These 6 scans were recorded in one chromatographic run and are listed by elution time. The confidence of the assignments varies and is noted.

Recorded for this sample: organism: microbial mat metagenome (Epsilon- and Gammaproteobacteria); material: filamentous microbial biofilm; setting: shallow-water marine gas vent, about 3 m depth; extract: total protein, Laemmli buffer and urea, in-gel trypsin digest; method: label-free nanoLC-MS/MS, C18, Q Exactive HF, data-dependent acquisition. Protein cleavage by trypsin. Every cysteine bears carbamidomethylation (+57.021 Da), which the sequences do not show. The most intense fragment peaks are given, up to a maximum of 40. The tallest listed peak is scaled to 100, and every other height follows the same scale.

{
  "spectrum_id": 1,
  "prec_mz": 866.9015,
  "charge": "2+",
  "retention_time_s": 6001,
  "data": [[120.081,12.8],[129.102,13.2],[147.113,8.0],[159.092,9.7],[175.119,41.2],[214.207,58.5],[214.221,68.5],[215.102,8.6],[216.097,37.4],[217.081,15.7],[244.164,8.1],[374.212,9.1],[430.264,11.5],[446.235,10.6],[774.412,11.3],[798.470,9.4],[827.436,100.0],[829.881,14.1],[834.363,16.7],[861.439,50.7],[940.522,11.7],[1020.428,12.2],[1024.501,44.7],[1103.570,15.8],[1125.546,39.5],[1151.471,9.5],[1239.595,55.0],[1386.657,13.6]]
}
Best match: TGGMFNTYSTVQGVDR - secure, 99%
Modified residues: none; Chemical formula: C73H113N21O26S; Share of listed intensity explained: 45%; Neutral mass: 1731.788 Da
Fragment matches: 120.081 (imm. F), 175.119 (y_1), 215.102 (VD internal), 216.097 (b_3), 446.235 (y_4), 774.412 (y_7), 861.439 (y_8), 1024.501 (y_9), 1125.546 (y_10), 1239.595 (y_11), 1386.657 (y_12)

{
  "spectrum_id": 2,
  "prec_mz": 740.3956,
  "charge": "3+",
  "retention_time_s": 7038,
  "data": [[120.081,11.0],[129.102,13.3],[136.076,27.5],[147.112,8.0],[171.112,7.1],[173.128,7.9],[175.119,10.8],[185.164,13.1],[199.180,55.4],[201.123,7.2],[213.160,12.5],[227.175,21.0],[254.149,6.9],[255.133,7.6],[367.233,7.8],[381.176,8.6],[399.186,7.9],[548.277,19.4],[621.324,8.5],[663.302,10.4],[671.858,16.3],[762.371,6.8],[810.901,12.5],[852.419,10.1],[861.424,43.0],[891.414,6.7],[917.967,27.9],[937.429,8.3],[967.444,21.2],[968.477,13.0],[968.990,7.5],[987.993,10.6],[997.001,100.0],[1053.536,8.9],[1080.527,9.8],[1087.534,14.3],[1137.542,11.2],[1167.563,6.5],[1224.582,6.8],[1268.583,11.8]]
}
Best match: not identified
Neutral mass: 2218.165 Da

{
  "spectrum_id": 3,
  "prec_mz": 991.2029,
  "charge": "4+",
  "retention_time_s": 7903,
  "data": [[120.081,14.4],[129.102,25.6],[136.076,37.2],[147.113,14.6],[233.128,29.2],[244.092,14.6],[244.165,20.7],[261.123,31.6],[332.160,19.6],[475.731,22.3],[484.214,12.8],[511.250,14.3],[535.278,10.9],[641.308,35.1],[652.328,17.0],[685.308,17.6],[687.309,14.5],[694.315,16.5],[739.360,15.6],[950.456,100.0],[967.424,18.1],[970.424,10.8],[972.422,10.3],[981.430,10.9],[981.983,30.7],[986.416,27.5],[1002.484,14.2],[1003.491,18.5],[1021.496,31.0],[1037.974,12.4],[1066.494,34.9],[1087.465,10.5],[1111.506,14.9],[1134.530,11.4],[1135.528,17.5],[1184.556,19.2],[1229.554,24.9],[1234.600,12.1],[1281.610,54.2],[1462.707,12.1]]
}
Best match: FHHISTDEVYGTLN(deam)ETDLFTEETPYAPNSPYSASK - favoured, 75%
Neutral mass: 3960.782 Da
Fragment matches: 120.081 (imm. F), 129.102 (y_1-H2O), 136.076 (imm. Y), 147.113 (y_1), 233.128 (PY-CO internal), 261.123 (PY internal), 332.160 (PYA internal), 475.731 (y_9++), 484.214 (b_8++), 511.250 (y_10++), 535.278 (b_4), 641.308 (y_12++), 652.328 (y_6), 685.308 (b_12-H2O++), 694.315 (b_12++), 739.360 (y_7), 950.456 (y_9), 967.424 (b_8), 972.422 (b_17-NH3++), 1003.491 (y_10-H2O), 1021.496 (y_10), 1066.494 (b_9), 1184.556 (y_11), 1229.554 (b_10), 1281.610 (y_12)

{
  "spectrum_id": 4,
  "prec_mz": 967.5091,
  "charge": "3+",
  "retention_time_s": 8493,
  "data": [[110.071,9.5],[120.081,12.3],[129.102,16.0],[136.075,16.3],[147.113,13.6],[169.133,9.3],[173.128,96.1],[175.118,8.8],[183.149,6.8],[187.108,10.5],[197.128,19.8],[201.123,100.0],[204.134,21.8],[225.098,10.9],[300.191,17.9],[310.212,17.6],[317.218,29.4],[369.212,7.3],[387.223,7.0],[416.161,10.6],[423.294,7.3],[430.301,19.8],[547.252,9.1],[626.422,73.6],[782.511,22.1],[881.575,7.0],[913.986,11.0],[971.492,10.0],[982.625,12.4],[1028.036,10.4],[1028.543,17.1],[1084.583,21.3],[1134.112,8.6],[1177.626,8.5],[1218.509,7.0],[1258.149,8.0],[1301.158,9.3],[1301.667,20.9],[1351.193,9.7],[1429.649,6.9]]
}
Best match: TVVSCSVLLDGEYGYSNVTAGVPVILGK selected as M+3 - probable, 90%
Modified residues: only the fixed ones; Chemical formula: C129H209N31O42S; Share of listed intensity explained: 69%; Neutral mass: 2899.505 Da (M+3 peak)
Fragment matches: 129.102 (y_1-H2O), 136.075 (imm. Y), 147.113 (y_1), 169.133 (VP-CO internal), 173.128 (a_2), 187.108 (y_2-NH3), 197.128 (VP internal), 201.123 (b_2), 204.134 (y_2), 300.191 (b_3), 310.212 (PVI internal), 317.218 (y_3), 369.212 (b_4-H2O), 387.223 (b_4), 423.294 (PVIL internal), 430.301 (y_4), 547.252 (b_5), 626.422 (y_6), 782.511 (y_8)

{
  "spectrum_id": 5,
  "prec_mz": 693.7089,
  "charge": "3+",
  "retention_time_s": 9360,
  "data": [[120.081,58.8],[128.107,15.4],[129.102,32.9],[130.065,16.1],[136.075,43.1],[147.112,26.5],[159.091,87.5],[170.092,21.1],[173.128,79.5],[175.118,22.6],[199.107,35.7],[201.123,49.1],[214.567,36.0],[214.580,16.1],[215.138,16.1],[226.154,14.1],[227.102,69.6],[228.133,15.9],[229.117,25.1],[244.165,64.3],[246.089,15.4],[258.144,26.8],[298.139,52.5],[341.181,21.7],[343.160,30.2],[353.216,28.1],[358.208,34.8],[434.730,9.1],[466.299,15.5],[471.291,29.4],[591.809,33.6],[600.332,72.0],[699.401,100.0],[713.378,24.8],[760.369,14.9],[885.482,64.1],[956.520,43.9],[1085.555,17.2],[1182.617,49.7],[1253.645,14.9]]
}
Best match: SIGILN(deam)NLAPEAWVEINPK - uncertain, 45%; SIGILNN(deam)LAPEAWVEINPK - uncertain, 45%
Neutral mass: 2078.105 Da
Fragment matches for the first candidate: 129.102 (y_1-H2O), 147.112 (y_1), 159.091 (imm. W), 173.128 (a_2), 199.107 (PE-CO internal), 201.123 (b_2), 226.154 (y_2-H2O), 227.102 (PE internal), 228.133 (NL internal), 229.117 (LN(deam) internal), 244.165 (y_2), 258.144 (b_3), 298.139 (APE internal), 341.181 (y_3-NH3), 343.160 (LN(deam)N internal), 353.216 (b_4-H2O), 358.208 (y_3), 434.730 (y_7-NH3++), 466.299 (b_5-H2O), 471.291 (y_4), 591.809 (y_10++), 600.332 (y_5), 699.401 (y_6), 713.378 (b_7), 885.482 (y_7), 956.520 (y_8), 1085.555 (y_9), 1182.617 (y_10), 1253.645 (y_11)

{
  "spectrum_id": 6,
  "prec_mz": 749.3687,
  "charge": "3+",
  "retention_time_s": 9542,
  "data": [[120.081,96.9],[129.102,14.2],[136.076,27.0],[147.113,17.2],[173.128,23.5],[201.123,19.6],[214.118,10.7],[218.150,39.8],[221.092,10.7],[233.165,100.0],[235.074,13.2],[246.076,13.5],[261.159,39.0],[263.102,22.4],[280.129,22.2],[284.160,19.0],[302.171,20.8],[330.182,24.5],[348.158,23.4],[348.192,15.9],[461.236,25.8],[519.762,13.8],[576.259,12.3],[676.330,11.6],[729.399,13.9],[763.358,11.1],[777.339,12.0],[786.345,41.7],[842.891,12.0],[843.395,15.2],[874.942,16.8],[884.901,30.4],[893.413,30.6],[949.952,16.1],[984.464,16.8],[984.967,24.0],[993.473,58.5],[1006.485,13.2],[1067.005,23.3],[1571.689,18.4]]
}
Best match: IFSITLPLDLYEQVDQDAK, carrying a calcium ion in place of two protons (+37.947 Da) at an undetermined site - probable, 90%
Neutral mass: 2245.084 Da
Fragment matches: 120.081 (imm. F), 129.102 (y_1-H2O), 136.076 (imm. Y), 147.113 (y_1), 201.123 (y_2-NH3), 218.150 (y_2), 233.165 (a_2), 261.159 (b_2), 284.160 (SIT-H2O internal), 302.171 (SIT internal), 330.182 (b_3-H2O), 348.192 (b_3), 461.236 (y_4), 576.259 (y_5), 777.339 (y_13-H2O++), 786.345 (y_13++), 842.891 (y_14++), 843.395 (y_14++ M+1), 884.901 (y_15-NH3++), 893.413 (y_15++), 949.952 (y_16++), 984.464 (y_17-H2O++), 984.967 (y_17-NH3++), 993.473 (y_17++), 1067.005 (y_18++), 1571.689 (y_13)